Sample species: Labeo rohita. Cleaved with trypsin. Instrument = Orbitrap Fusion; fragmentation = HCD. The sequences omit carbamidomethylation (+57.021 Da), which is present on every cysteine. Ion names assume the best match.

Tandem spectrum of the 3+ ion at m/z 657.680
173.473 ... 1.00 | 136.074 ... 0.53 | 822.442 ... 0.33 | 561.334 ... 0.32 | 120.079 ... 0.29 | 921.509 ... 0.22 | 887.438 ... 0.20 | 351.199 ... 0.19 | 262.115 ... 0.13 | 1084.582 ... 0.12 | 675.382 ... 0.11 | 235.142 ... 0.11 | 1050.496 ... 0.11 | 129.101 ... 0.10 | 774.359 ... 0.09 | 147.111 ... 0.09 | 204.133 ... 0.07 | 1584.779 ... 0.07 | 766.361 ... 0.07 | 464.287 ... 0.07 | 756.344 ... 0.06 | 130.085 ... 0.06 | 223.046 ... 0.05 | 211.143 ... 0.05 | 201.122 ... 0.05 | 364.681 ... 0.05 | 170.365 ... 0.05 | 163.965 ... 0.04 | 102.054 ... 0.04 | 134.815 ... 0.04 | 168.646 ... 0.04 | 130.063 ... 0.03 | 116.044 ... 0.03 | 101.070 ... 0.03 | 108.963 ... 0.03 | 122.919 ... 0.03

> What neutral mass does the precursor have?
It is 1970.018 Da, since (m/z − 1.00728) × 3 gives that value.

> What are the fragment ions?
  147.111 y1
  204.133 y2
  351.199 y3
  464.287 y4
  561.334 y5
  675.382 y6
  822.442 y7
  921.509 y8
  1084.582 y9
  774.359 b8
  887.438 b9
  1050.496 b10
  129.101 y1-H2O
  130.085 y1-NH3
  756.344 b8-H2O
  201.122 internal SL
  211.143 internal PI
  262.115 internal FN
  120.079 Imm-F
  136.074 Imm-Y

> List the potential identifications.
#1 DKDTGLGSLYVFNPIFGK (99%)

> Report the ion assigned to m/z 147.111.
The ion observed at m/z 147.111 is y1. It represents the last residue (K), charge 1+.

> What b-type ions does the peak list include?
b8, b9 and b10.

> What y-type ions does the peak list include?
y1, y2, y3, y4, y5, y6, y7, y8 and y9.

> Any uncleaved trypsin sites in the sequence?
1, C-terminal to K2.